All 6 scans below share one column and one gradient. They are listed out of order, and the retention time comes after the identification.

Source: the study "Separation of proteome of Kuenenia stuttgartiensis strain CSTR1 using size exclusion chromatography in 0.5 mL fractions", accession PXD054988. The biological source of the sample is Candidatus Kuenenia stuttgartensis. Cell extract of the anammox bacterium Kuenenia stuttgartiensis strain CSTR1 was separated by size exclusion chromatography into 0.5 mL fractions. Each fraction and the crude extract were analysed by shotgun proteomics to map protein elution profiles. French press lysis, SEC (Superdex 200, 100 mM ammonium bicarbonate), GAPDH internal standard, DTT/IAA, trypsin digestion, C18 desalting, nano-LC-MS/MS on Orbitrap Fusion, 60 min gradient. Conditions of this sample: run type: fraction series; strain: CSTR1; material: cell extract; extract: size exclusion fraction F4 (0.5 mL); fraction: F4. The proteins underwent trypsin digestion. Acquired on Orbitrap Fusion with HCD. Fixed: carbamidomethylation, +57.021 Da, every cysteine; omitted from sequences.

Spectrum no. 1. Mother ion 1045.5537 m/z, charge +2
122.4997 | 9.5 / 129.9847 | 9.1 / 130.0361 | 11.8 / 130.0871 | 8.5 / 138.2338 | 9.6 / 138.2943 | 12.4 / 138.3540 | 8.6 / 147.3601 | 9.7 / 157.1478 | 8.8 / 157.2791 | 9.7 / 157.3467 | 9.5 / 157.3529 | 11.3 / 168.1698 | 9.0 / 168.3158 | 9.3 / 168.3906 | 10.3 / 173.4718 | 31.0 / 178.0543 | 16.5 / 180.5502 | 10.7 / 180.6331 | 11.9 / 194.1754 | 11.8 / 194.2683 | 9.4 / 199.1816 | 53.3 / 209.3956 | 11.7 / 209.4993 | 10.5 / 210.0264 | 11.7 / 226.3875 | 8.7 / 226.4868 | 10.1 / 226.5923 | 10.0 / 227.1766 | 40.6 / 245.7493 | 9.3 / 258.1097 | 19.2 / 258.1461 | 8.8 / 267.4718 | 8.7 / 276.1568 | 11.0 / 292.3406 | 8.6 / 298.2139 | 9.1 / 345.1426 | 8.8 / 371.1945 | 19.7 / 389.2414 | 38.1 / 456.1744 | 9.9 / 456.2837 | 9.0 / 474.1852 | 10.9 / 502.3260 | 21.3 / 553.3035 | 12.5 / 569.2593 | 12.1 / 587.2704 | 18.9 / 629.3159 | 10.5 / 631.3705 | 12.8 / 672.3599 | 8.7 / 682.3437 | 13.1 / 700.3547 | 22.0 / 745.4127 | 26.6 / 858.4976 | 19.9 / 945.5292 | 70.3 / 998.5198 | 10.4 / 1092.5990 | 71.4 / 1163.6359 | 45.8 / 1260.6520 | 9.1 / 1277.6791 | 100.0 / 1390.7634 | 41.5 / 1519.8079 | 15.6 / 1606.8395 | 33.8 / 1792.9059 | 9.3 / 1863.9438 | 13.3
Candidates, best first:
1. LIAGESEINAFSLNEILEK (99%)
Fragment annotation:
* 1277.6791 = y(11)
* 1092.5990 = y(9)
* 945.5292 = y(8)
* 199.1816 = a(2)
* 1163.6359 = y(10)
* 1390.7634 = y(12)
* 227.1766 = b(2)
* 389.2414 = y(3)
* 1606.8395 = y(14)
* 745.4127 = y(6)
* 700.3547 = b(7)
* 502.3260 = y(4)
* 858.4976 = y(7)
* 371.1945 = IAGE internal
* 258.1097 = AGE internal
* 1519.8079 = y(13)
* 1863.9438 = y(17)
* 682.3437 = b(7)-18
* 631.3705 = y(5)
* 553.3035 = b(6)-18
* 276.1568 = y(2)
* 998.5198 = b(10)
* 1792.9059 = y(16)
* 1260.6520 = y(11)-17
* 298.2139 = b(3)
* 345.1426 = AGES internal
* 258.1461 = y(2)-18
* 672.3599 = a(7)
* 130.0871 = y(1)-17
Elution time: 33.0 minutes

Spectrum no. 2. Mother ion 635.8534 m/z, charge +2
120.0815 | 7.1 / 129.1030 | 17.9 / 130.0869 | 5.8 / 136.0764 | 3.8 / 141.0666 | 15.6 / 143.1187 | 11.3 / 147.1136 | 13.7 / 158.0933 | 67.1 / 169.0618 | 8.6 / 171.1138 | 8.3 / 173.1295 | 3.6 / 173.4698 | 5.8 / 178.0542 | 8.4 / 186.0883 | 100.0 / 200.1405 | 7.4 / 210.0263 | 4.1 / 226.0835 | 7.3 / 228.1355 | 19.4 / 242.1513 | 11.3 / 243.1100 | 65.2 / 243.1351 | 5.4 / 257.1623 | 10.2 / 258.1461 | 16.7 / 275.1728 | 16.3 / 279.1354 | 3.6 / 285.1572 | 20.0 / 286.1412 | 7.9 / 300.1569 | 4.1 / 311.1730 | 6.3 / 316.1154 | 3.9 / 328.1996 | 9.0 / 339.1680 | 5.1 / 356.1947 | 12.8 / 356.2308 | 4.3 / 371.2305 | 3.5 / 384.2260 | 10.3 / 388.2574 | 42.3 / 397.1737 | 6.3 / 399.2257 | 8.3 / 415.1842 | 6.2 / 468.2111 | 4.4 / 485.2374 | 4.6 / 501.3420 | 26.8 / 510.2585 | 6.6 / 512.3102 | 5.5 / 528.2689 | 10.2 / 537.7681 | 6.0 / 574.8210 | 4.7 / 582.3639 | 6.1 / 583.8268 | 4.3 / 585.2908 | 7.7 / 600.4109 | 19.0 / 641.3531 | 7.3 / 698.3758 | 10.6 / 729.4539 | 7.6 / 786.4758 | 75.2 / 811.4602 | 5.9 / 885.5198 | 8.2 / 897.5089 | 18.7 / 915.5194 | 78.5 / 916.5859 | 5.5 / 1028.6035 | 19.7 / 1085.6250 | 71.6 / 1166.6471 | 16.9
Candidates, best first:
1. NAGLEGEVILQK (99%)
Fragment annotation:
* 186.0883 = b(2)
* 915.5194 = y(8)
* 786.4758 = y(7)
* 1085.6250 = y(10)
* 158.0933 = a(2)
* 243.1100 = b(3)
* 388.2574 = y(3)
* 501.3420 = y(4)
* 1028.6035 = y(9)
* 600.4109 = y(5)
* 897.5089 = y(8)-18
* 129.1030 = y(1)-18
* 258.1461 = y(2)-17
* 275.1728 = y(2)
* 147.1136 = y(1)
* 356.1947 = b(4)
* 143.1187 = GL-28 internal
* 242.1513 = LQ internal
* 257.1623 = y(2)-18
* 328.1996 = a(4)
* 169.0618 = b(2)-17
* 399.2257 = GEVI internal
* 171.1138 = GL internal
* 286.1412 = GEV internal
* 729.4539 = y(6)
* 226.0835 = b(3)-17
* 415.1842 = EGEV internal
* 130.0869 = y(1)-17
* 243.1351 = LE internal
* 339.1680 = b(4)-17
* 485.2374 = b(5)
* 468.2111 = b(5)-17
* 300.1569 = GLE internal
* 316.1154 = EGE internal
* 371.2305 = y(3)-17
Elution time: 22.3 minutes

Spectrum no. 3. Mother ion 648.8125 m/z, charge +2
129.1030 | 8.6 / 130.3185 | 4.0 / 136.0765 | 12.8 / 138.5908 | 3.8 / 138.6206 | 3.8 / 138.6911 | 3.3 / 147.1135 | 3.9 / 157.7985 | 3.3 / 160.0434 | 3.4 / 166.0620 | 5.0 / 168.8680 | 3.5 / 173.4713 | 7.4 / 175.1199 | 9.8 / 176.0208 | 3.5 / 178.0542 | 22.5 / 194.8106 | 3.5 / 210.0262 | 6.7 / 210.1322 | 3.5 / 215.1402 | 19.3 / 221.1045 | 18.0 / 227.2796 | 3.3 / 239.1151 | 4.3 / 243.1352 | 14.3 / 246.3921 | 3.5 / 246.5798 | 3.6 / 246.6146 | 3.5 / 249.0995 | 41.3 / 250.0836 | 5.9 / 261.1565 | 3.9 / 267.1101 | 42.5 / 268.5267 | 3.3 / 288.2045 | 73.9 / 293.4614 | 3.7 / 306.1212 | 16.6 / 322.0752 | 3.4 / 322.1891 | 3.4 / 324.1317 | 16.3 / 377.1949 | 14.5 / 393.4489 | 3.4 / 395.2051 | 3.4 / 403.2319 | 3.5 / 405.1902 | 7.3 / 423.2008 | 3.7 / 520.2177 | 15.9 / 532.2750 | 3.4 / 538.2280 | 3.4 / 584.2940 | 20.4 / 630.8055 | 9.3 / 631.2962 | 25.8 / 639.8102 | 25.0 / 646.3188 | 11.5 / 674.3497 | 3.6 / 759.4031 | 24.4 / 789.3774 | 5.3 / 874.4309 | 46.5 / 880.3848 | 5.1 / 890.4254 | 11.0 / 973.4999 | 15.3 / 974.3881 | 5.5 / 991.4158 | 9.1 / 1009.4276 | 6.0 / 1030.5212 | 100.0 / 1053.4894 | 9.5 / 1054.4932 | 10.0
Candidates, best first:
1. EHGVDLNEDIR (99%)
Fragment annotation:
* 1030.5212 = y(9)
* 288.2045 = y(2)
* 874.4309 = y(7)
* 267.1101 = b(2)
* 249.0995 = b(2)-18
* 639.8102 = precursor-18^2
* 759.4031 = y(6)
* 584.2940 = y(10)^2
* 306.1212 = b(3)-18
* 324.1317 = b(3)
* 520.2177 = b(5)-18
* 973.4999 = y(8)
* 646.3188 = y(5)
* 175.1199 = y(1)
* 991.4158 = b(9)-18
* 405.1902 = b(4)-18
* 1009.4276 = b(9)
* 239.1151 = a(2)
* 423.2008 = b(4)
* 403.2319 = y(3)
* 538.2280 = b(5)
* 395.2051 = a(4)
* 532.2750 = y(4)
Elution time: 18.2 minutes

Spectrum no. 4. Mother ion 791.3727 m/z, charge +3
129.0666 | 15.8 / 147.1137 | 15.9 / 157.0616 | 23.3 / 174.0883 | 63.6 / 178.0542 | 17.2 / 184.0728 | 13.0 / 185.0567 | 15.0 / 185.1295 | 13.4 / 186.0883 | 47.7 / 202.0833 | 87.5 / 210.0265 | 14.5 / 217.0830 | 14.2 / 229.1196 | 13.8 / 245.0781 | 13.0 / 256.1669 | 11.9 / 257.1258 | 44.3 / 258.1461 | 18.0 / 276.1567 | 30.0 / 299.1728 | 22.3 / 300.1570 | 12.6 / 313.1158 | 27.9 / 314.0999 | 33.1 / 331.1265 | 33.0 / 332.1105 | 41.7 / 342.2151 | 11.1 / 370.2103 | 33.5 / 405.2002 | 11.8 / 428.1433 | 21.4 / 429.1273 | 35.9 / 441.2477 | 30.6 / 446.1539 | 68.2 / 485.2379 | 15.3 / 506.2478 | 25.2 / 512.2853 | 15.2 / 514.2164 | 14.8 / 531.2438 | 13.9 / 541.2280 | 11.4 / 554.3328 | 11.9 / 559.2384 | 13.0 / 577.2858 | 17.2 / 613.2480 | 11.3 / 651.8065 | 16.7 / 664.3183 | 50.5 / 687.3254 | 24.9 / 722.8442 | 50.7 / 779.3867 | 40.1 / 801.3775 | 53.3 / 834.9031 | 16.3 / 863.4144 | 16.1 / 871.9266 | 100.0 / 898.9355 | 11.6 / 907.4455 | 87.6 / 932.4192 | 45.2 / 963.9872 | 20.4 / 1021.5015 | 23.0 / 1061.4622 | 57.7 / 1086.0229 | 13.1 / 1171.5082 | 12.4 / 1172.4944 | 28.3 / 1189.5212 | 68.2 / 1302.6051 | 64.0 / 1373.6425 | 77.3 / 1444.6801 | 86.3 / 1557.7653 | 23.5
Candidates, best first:
1. NSEDLAGQIAALQEMHSATEEK (99%)
Fragment annotation:
* 871.9266 = y(16)^2
* 907.4455 = y(17)^2
* 202.0833 = b(2)
* 1444.6801 = y(13)
* 1373.6425 = y(12)
* 446.1539 = b(4)
* 1189.5212 = y(10)
* 1302.6051 = y(11)
* 174.0883 = a(2)
* 1061.4622 = y(9)
* 801.3775 = y(7)
* 722.8442 = y(13)^2
* 664.3183 = y(6)
* 186.0883 = GQ internal
* 932.4192 = y(8)
* 257.1258 = AGQ internal
* 332.1105 = SED internal
* 779.3867 = y(14)^2
* 429.1273 = b(4)-17
* 370.2103 = LAGQ internal
* 314.0999 = b(3)-17
* 331.1265 = b(3)
* 276.1567 = y(2)
* 1172.4944 = y(10)-17
* 313.1158 = b(3)-18
* 506.2478 = y(4)
* 687.3254 = y(12)^2
* 1557.7653 = y(14)
* 1021.5015 = y(19)^2
* 299.1728 = GQI internal
* 428.1433 = b(4)-18
* 963.9872 = y(18)^2
* 258.1461 = y(2)-18
* 577.2858 = y(5)
* 651.8065 = y(11)^2
* 834.9031 = y(15)-17^2
* 863.4144 = y(16)-17^2
* 147.1137 = y(1)
* 129.0666 = AG internal
* 185.0567 = b(2)-17
* 217.0830 = SE internal
* 531.2438 = a(5)
* 229.1196 = DL internal
* 185.1295 = LA internal
* 1086.0229 = y(20)^2
* 245.0781 = ED internal
* 184.0728 = b(2)-18
* 559.2384 = b(5)
* 300.1570 = DLA internal
* 1171.5082 = y(10)-18
* 256.1669 = IAA internal
* 405.2002 = y(3)
* 898.9355 = y(17)-17^2
* 541.2280 = b(5)-18
* 613.2480 = b(6)-17
Elution time: 26.5 minutes

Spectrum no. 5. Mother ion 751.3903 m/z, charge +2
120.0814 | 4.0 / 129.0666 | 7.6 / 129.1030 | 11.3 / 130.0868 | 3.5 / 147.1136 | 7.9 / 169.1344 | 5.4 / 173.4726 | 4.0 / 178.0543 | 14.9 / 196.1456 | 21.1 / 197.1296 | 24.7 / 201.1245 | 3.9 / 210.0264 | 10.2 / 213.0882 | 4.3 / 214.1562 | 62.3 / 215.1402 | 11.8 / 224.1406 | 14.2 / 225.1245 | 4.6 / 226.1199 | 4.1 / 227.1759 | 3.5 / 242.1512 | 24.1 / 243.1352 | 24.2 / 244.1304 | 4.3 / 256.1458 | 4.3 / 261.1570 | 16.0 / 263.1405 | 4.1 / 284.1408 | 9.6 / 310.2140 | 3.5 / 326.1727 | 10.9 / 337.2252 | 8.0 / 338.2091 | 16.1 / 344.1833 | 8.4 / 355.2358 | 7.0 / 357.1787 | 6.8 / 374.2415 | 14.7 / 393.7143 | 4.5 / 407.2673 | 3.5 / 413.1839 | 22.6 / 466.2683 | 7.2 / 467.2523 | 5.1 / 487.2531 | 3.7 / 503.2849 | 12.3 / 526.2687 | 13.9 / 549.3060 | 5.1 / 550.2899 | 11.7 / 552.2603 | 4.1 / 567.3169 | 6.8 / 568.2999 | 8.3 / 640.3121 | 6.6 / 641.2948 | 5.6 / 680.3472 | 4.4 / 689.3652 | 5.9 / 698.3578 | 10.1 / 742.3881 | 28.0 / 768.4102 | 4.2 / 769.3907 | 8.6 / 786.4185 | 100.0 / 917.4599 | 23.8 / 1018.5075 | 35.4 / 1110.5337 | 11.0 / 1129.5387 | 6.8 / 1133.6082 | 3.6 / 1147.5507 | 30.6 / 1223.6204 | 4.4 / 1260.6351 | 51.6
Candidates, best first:
1. QILETMPWELNK (99%)
Fragment annotation:
* 786.4185 = y(6)
* 214.1562 = a(2)
* 1260.6351 = y(10)
* 1018.5075 = y(8)
* 1147.5507 = y(9)
* 742.3881 = precursor-18^2
* 243.1352 = LE internal
* 242.1512 = b(2)
* 917.4599 = y(7)
* 413.1839 = PWE internal
* 338.2091 = b(3)-17
* 261.1570 = y(2)
* 374.2415 = y(3)
* 224.1406 = b(2)-18
* 526.2687 = PWEL internal
* 503.2849 = y(4)
* 215.1402 = LE-28 internal
* 129.1030 = y(1)-18
* 1110.5337 = b(9)-18
* 326.1727 = LET-18 internal
* 698.3578 = b(6)-18
* 284.1408 = PW internal
* 769.3907 = y(6)-17
* 344.1833 = LET internal
* 568.2999 = b(5)-17
* 337.2252 = b(3)-18
* 147.1136 = y(1)
* 466.2683 = b(4)-18
* 355.2358 = b(3)
* 357.1787 = ELN internal
* 1129.5387 = y(9)-18
* 567.3169 = b(5)-18
* 640.3121 = PWELN internal
* 689.3652 = y(5)
* 467.2523 = b(4)-17
* 225.1245 = b(2)-17
* 393.7143 = y(6)^2
* 1223.6204 = b(10)-18
* 244.1304 = y(2)-17
* 256.1458 = PW-28 internal
* 768.4102 = y(6)-18
* 227.1759 = IL internal
* 130.0868 = y(1)-17
Elution time: 29.0 minutes

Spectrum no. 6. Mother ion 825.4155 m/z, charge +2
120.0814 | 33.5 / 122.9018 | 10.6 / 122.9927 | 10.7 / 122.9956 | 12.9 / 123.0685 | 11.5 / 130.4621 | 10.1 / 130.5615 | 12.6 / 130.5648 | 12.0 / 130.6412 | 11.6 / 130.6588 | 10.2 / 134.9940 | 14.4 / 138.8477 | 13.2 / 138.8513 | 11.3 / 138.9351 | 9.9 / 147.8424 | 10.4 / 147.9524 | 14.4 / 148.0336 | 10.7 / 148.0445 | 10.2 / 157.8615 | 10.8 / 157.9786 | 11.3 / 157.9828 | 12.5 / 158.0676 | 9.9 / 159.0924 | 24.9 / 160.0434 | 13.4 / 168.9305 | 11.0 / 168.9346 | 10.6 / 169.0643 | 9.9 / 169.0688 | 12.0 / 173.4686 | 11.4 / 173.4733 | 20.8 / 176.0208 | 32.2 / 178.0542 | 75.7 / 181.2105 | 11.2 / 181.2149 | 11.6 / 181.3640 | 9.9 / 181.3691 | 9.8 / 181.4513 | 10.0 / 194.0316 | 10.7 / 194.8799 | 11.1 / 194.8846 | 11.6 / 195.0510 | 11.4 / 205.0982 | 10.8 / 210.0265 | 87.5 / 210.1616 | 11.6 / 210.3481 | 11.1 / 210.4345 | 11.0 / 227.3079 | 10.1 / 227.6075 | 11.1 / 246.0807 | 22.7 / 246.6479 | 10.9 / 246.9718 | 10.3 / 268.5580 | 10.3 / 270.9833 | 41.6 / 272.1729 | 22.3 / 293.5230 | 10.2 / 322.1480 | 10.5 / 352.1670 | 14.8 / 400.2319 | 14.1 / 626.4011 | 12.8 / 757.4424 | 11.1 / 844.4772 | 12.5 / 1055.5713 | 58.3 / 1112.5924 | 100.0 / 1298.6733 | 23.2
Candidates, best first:
1. GFFWGPNSMLLQPR (99%)
Fragment annotation:
* 1112.5924 = y(10)
* 1055.5713 = y(9)
* 120.0814 = immonium F
* 159.0924 = immonium W
* 1298.6733 = y(11)
* 272.1729 = y(2)
* 352.1670 = b(3)
* 400.2319 = y(3)
* 626.4011 = y(5)
* 844.4772 = y(7)
* 757.4424 = y(6)
* 205.0982 = b(2)
Elution time: 34.8 minutes